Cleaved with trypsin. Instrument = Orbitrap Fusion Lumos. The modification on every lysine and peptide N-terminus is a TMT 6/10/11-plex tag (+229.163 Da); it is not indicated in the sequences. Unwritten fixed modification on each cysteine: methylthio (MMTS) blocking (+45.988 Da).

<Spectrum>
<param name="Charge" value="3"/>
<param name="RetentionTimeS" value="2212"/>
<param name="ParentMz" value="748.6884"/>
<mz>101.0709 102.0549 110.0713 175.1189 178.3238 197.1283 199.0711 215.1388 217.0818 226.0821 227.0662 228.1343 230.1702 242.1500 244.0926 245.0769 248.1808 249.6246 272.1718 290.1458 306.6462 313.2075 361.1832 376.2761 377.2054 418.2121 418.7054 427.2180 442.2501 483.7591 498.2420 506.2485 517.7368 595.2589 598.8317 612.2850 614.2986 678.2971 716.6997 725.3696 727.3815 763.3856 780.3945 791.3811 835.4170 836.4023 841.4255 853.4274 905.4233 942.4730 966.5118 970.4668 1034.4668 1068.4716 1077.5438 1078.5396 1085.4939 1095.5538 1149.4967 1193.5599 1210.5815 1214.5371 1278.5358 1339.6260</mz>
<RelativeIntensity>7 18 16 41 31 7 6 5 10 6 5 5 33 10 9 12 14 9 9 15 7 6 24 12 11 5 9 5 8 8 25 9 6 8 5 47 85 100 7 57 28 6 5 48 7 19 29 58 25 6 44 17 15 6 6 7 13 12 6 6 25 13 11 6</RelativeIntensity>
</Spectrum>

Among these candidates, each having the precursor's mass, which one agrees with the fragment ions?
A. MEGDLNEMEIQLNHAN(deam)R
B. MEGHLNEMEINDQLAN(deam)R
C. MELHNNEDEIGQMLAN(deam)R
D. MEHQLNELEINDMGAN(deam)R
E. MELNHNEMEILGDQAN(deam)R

Answer A: MEGDLNEMEIQLNHAN(deam)R.

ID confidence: 99%
What each peak is: 175.1189: y1 | 290.1458: y2 | 361.1832: y3 | 498.2420: y4 | 249.6246: y4^2+ | 612.2850: y5 | 306.6462: y5^2+ | 725.3696: y6 | 853.4274: y7 | 427.2180: y7^2+ | 966.5118: y8 | 483.7591: y8^2+ | 1095.5538: y9 | 595.2589: y5-NH3 | 836.4023: y7-NH3 | 418.7054: y7-NH3^2+ | 1077.5438: y9-H2O | 101.0709: immonium Q | 102.0549: immonium E | 110.0713: immonium H | 230.1702: whole tag | 1078.5396: y9-H2O isotope